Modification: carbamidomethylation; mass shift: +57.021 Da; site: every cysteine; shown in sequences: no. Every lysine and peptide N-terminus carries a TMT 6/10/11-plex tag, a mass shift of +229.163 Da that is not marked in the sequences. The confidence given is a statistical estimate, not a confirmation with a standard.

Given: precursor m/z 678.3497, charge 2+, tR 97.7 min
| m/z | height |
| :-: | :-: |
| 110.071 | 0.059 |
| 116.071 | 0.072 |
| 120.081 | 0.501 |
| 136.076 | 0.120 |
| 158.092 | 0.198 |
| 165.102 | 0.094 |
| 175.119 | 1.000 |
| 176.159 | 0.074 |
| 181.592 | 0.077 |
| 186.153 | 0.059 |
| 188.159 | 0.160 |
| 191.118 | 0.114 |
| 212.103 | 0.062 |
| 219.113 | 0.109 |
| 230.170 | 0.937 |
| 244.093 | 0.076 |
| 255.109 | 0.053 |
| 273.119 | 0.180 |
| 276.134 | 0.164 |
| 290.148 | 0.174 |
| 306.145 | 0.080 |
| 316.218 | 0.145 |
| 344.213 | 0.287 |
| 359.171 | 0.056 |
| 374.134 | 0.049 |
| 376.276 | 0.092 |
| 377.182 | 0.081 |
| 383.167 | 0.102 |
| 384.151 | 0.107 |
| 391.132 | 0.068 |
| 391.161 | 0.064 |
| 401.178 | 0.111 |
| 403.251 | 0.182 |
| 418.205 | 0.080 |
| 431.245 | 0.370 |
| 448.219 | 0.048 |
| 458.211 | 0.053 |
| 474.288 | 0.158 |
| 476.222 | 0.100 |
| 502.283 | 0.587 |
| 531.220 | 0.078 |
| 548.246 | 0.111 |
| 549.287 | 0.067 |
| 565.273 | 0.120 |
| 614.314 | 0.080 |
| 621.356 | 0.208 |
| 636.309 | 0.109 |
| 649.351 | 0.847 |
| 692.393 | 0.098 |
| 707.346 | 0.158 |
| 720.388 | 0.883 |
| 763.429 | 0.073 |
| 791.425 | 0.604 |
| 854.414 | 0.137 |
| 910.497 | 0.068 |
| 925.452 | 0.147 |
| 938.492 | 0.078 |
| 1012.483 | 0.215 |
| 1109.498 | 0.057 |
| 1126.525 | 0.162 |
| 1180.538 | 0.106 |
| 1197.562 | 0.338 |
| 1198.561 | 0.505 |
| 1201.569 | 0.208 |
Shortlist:
#1 NSAFAAFQDR [99%]
Elemental formula: C57[13C]4H91N16[15N]O18 | Precursor error: +1.2 ppm | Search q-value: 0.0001
Peak identities:
- y1, 175.119
- cleaved tag, 230.170
- b5, 720.388
- b4, 649.351
- b6, 791.425
- b3, 502.283
- F immonium, 120.081
- b2, 431.245
- b1, 344.213
- y9, 1012.483
- a4, 621.356
- y1-NH3, 158.092
- a2, 403.251
- y2-NH3, 273.119
- y2, 290.148
- int. FQ, 276.134
- a3, 474.288
- y6, 707.346
- y8, 925.452
- a1, 316.218
- y7, 854.414
- y4, 565.273
- int. AF-CO, 191.118
- y4-NH3, 548.246
- y3-NH3, 401.178
- y5, 636.309
- int. AF, 219.113
- a5, 692.393
- int. SAFA, 377.182
- y3, 418.205
- int. SAF, 306.145
- b7, 938.492
- int. QD, 244.093
- a6, 763.429
- a7, 910.497
- int. FQD, 391.161

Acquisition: Taxonomy: Sus scrofa domesticus. Experimental condition: material: lung tissue; tmt mix: control and hydrogen sulfide inhalation lung samples; fraction: fraction 4. Digestion protease: trypsin. How were the spectra acquired? On Orbitrap Fusion Lumos, using HCD.